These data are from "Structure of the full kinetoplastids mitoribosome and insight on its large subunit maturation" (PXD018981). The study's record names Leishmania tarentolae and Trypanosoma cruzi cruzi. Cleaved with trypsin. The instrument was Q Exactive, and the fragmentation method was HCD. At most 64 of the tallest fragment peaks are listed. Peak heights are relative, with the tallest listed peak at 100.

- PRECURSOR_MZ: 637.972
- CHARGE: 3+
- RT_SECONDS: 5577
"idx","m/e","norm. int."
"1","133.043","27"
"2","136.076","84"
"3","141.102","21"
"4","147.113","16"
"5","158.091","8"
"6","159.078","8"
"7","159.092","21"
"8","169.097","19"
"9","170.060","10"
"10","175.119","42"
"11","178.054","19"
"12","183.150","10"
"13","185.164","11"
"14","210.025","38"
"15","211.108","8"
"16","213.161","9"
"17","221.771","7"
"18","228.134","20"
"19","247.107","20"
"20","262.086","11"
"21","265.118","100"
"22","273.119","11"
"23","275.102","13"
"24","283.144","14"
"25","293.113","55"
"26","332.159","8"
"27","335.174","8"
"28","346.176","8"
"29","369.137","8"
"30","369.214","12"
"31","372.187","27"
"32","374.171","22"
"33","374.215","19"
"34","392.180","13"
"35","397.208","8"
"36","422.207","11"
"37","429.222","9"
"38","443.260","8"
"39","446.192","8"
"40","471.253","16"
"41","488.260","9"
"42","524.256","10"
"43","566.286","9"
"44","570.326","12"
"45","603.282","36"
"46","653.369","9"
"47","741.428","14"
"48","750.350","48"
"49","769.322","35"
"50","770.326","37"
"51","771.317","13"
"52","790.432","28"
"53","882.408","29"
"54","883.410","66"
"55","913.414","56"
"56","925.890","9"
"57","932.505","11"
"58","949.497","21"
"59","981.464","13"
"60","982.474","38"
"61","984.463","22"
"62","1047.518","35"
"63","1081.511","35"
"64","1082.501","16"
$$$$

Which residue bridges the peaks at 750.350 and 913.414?
The gap equals 163.064 and corresponds to tyrosine (Y), which has a residue mass of 163.063.

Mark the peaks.
175.119: y1 +R, 374.215: y3 +AQ, 603.282: y5 +ND, 750.350: y6 +F, 913.414: y7 +Y, 984.463: y8 +A, 1081.511: y9 +P, 372.187: b4, 471.253: b5 +V, 570.326: b6 +V, 158.091: y1-NH3, 169.097: b2-H2O, 283.144: b3-H2O, 653.369: b7-H2O, 981.464: b10-H2O, 982.474: b10-NH3, 443.260: a5, 273.119: int(SNA), 332.159: int(PAY), 133.043: imm. C(cam), 136.076: imm. Y

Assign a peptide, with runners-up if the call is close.
1) VSNAVVTC(+57.02)PAYFNDAQR 0.99
Likely interfering peptide: EYVLMDTSGMK [z=2] - 147.113: y1, 293.113: b2, 335.174: y3, 392.180: b3, 422.207: y4, 769.322: y7, 882.408: y8